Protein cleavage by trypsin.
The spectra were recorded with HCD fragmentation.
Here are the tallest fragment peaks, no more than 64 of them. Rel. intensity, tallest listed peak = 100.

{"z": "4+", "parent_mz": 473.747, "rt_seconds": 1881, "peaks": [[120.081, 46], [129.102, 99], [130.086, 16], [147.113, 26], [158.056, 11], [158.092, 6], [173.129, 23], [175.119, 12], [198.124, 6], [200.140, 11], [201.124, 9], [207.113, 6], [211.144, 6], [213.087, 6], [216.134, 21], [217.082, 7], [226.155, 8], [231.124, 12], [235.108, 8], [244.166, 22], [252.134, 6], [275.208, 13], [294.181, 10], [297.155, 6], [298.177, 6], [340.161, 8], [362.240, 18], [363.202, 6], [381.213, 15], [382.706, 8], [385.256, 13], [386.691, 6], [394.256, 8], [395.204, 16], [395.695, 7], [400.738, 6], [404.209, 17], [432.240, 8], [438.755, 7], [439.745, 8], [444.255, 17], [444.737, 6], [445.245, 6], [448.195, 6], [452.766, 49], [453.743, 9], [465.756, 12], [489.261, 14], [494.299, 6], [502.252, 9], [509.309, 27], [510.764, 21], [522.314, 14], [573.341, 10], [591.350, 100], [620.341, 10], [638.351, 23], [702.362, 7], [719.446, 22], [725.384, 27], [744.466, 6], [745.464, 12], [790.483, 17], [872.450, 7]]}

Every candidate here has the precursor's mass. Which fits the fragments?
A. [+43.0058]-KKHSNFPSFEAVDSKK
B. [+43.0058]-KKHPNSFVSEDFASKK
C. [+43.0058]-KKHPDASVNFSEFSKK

C. Matches (b and y ions) = 3 for A, 3 for B and 10 for C.

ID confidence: 99%
Peaks accounted for: 120.081 = F immonium; 129.102 = y1-H2O; 130.086 = y1-NH3; 147.113 = y1; 275.208 = y2; 362.240 = y3; 363.202 = int FSK; 395.204 = b7-H2O++; 395.695 = b7-NH3++; 404.209 = b7++; 444.737 = b8-H2O++; 453.743 = b8++; 502.252 = b9-NH3++; 509.309 = y4; 510.764 = b9++; 620.341 = y5-H2O; 638.351 = y5; 702.362 = b6-H2O; 725.384 = y6; 872.450 = y7